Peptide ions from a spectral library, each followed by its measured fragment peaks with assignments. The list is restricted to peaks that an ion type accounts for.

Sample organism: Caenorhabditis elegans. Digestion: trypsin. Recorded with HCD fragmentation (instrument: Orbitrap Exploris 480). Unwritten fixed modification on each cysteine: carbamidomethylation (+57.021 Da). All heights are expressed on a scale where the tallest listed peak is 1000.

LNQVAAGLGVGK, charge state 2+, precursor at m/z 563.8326
129.102 [473] <y1-H2O+>
130.086 [85] <y1-NH3+>
147.112 [271] <y1+>
200.139 [232] <a2+>
204.134 [215] <y2+>
211.108 [120] <b2-NH3+>
228.133 [447] <b2+>
243.107 [236] <int. NQ>
299.170 [82] <int. QVA>
303.204 [93] <y3+>
339.163 [107] <b3-NH3+>
356.193 [351] <b3+>
360.225 [225] <y4+>
441.763 [128] <y10-NH3++>
530.327 [296] <y6+>
601.364 [296] <y7+>
672.400 [1000] <y8+>
771.473 [375] <y9+>
882.493 [141] <y10-NH3+>
899.532 [228] <y10+>
1013.562 [120] <y11+>
Confidence in the match: 0.99

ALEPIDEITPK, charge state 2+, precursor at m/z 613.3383
129.102 [68] <y1-H2O+>
130.086 [47] <y1-NH3+>
147.112 [90] <y1+>
157.133 [1000] <a2+>
183.148 [168] <int. PI-CO>
185.127 [772] <b2+>
197.126 [32] <int. IT-H2O>
211.144 [60] <int. PI>
215.139 [42] <int. IT>
226.155 [32] <y2-H2O+>
229.118 [27] <int. ID>
244.164 [267] <y2+>
314.169 [71] <b3+>
326.171 [80] <int. PID>
345.212 [174] <y3+>
455.212 [92] <int. EPID>
456.755 [406] <y8++>
458.298 [47] <y4+>
569.308 [38] <y10-NH3++>
587.340 [90] <y5+>
669.343 [104] <int. PIDEIT>
702.361 [298] <y6+>
815.444 [81] <y7+>
912.498 [810] <y8+>
1023.532 [82] <y9-H2O+>
1041.554 [146] <y9+>
Confidence in the match: 0.99

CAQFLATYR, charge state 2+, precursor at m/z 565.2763
120.080 [969] <immonium F>
133.042 [349] <a1+>
136.075 [269] <immonium Y>
158.091 [92] <y1-NH3+>
175.118 [393] <y1+>
204.079 [914] <a2+>
232.074 [530] <b2+>
338.182 [77] <y2+>
343.105 [123] <b3-NH3+>
360.132 [578] <b3+>
439.226 [264] <y3+>
440.735 [145] <y7-H2O++>
510.264 [614] <y4+>
556.271 [178] <p-H2O++>
623.349 [734] <y5+>
770.414 [1000] <y6+>
881.441 [269] <y7-NH3+>
898.474 [963] <y7+>
969.514 [193] <y8+>
Confidence in the match: 0.99